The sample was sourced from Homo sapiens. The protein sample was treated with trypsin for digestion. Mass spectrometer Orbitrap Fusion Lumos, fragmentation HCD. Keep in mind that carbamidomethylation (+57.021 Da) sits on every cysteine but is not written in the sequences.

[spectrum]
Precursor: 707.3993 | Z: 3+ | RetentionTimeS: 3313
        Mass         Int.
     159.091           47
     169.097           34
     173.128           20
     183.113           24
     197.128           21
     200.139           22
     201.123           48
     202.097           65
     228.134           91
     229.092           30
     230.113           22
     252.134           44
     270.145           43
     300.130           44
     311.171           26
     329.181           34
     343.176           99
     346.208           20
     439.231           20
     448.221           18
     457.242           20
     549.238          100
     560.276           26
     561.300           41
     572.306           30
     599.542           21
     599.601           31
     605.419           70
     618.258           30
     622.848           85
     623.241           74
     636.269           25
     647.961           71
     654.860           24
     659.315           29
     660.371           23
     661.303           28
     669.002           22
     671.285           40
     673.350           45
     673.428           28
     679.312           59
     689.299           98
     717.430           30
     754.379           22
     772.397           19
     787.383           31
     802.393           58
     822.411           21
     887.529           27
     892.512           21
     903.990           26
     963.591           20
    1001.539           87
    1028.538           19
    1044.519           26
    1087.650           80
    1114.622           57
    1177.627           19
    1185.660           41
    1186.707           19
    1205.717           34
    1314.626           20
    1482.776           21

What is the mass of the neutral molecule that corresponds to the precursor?
It is 2119.176 Da, since (m/z − 1.00728) × 3 gives that value.

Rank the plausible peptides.
SLLPVKPVEIEIETPEQAK
How sure: 99%
Could also be: none close

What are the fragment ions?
{"173.128": "a2", "183.113": "b2-H2O", "200.139": "y2-H2O", "201.123": "b2", "329.181": "y3-NH3", "346.208": "y3", "457.242": "y4-H2O", "572.306": "y5", "673.350": "y6", "802.393": "y7", "903.990": "y16^2", "963.591": "b9", "1044.519": "y9", "1205.717": "b11", "1482.776": "y13"}

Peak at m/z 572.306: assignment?
The peak at m/z 572.306 belongs to y5, i.e. the last 5 residues (PEQAK), charge 1+.

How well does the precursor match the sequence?
The mass error is -0.7 ppm, as the calculated m/z is 707.3998.

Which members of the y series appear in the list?
y3, y5, y6, y7, y9, y13 and y16.

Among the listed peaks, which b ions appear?
b2, b9 and b11.